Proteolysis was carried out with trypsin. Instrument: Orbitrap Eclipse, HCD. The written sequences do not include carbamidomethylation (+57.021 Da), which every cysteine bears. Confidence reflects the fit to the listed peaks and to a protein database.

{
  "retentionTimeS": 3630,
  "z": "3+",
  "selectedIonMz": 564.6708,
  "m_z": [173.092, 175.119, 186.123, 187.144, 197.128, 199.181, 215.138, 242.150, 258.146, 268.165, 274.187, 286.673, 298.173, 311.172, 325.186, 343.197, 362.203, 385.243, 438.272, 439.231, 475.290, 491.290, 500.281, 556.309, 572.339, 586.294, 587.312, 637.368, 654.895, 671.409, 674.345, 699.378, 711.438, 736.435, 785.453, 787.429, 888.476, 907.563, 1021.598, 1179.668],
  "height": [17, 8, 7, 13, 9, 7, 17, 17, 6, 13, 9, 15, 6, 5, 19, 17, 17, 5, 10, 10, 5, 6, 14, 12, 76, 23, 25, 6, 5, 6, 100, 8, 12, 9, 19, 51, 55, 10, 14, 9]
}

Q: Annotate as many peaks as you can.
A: 173.092 b2; 258.146 y2-17; 268.165 b3-18; 286.673 y5^2; 298.173 internal-TPV; 311.172 internal-PVN; 362.203 y3; 385.243 b4; 475.290 y4; 491.290 y9^2; 572.339 y5; 671.409 y6; 711.438 b7; 785.453 y7; 907.563 b9; 1021.598 b10; 1179.668 y11

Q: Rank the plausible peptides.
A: ATLVKPTPVNVPISQK
Match confidence: very high
Runners-up: none
Apparently also in the isolation window: GALTLSSPEVR (2+), giving 175.119 y1; 242.150 b3; 274.187 y2; 343.197 b4; 500.281 y4; 587.312 y5; 674.345 y6; 787.429 y7; 888.476 y8